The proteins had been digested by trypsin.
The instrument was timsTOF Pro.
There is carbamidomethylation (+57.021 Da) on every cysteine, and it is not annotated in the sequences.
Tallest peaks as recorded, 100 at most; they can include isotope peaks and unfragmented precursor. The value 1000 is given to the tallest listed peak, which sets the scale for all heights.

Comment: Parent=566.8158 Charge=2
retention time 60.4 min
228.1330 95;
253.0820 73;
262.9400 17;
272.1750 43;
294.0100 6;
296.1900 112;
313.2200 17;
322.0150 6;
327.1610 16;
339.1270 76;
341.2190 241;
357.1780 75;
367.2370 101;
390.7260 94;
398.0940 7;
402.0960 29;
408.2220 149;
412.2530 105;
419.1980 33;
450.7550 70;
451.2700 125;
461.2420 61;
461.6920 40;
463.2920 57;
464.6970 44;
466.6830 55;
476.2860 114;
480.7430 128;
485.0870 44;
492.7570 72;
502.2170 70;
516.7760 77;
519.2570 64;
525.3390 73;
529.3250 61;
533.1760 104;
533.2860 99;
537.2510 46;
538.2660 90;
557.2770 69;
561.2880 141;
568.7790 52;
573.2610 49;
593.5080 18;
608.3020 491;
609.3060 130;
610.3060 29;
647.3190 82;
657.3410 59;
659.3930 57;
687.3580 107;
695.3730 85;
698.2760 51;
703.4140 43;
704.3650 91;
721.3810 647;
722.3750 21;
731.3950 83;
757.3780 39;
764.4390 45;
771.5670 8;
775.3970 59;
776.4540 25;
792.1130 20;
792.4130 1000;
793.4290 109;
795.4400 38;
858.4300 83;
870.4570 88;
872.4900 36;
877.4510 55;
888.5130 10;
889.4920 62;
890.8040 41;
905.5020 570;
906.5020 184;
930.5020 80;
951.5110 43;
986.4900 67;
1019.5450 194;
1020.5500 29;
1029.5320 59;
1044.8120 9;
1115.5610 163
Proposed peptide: LNLAIAEFNK (confidence 99%)
Precursor mass error: -10.4 ppm
Intensity explained: 51%
Backbone bonds with an ion: 7 of 9
Precursor neutral mass: 1131.617 Da
Order not fixed by the main ion series: A6-E7, N9-K10
Annotated peaks:
- 228.1330: b2
- 313.2200: a3
- 341.2190: b3
- 408.2220: y3
- 412.2530: b4
- 519.2570: y4-H2O
- 525.3390: b5
- 608.3020: y5
- 609.3060: y5 iso1
- 610.3060: y5 iso2
- 704.3650: y6-NH3
- 721.3810: y6
- 775.3970: y7-NH3
- 792.4130: y7
- 872.4900: b8
- 905.5020: y8
- 906.5020: y8 iso1
- 1019.5450: y9
- 1020.5500: y9 iso1